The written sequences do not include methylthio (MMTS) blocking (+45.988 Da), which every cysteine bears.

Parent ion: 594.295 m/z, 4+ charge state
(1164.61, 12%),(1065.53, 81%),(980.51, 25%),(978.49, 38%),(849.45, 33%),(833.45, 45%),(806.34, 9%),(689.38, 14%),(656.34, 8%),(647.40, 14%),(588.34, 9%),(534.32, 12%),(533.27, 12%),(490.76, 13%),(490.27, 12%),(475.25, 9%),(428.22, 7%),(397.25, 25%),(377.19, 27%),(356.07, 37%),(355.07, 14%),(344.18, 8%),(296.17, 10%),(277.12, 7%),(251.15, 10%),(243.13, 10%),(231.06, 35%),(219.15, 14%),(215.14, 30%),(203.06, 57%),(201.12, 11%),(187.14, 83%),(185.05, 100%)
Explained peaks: 203.06 is a2, 231.06 is b2, 344.18 is internal TLE, 377.19 is internal PAAH, 397.25 is y3, 490.27 is internal PAAHI, 533.27 is y9++, 534.32 is y4, 647.40 is y5, 656.34 is y11++, 849.45 is y7, 978.49 is y8, 1065.53 is y9, 1164.61 is y10
Proposed sequence: DDPAAHITLEFVSESDIHHLK 0.90
PTMs: none
Elemental formula: C105H160N28O35
Intensity explained: 45%
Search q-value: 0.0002
Species: Saccharomyces cerevisiae
Order not shown by the fragments: P3-E10, S15-D16, H19-K21

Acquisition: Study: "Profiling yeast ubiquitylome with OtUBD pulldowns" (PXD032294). Sample: Saccharomyces cerevisiae. Recorded for this sample: material: whole cell lysate, affinity pulldown eluate; medium: YPD; time: mid-exponential phase. The digesting enzyme was trypsin. Acquisition instrument: Q Exactive.